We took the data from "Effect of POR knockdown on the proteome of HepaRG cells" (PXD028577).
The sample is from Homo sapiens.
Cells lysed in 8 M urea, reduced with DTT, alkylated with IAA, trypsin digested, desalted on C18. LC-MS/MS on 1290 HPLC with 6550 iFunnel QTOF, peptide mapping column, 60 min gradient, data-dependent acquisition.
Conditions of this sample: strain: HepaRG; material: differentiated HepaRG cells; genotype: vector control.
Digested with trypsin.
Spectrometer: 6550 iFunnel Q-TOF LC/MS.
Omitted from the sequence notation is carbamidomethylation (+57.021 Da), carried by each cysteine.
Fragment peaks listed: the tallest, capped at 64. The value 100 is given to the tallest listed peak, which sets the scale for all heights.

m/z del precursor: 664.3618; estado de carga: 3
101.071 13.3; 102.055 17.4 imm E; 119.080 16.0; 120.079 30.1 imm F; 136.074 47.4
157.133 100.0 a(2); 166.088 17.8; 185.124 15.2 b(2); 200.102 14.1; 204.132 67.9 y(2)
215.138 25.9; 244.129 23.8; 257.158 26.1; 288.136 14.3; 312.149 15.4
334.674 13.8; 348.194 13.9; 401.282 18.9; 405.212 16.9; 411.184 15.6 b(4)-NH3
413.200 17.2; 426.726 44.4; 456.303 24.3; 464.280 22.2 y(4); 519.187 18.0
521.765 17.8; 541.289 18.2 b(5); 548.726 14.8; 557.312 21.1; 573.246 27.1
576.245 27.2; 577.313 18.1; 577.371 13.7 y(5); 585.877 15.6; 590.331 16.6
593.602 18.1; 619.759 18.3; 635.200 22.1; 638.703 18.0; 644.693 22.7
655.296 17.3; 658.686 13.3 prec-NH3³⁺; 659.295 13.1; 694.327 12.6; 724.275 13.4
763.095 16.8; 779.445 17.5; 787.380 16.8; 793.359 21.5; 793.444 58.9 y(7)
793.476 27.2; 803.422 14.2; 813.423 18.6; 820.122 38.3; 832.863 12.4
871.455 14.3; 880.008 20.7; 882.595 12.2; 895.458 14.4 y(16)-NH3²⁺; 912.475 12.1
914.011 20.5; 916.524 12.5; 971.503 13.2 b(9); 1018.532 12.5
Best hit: AIENIDTLTNLESLFLGK
Certainty: 0.90
Modified residues: none; Molecular formula: C89H147N21O30; Precursor error: +0.7 ppm; Share of listed intensity explained: 29%; Backbone bonds with an ion: 7 of 17; Organism: Homo sapiens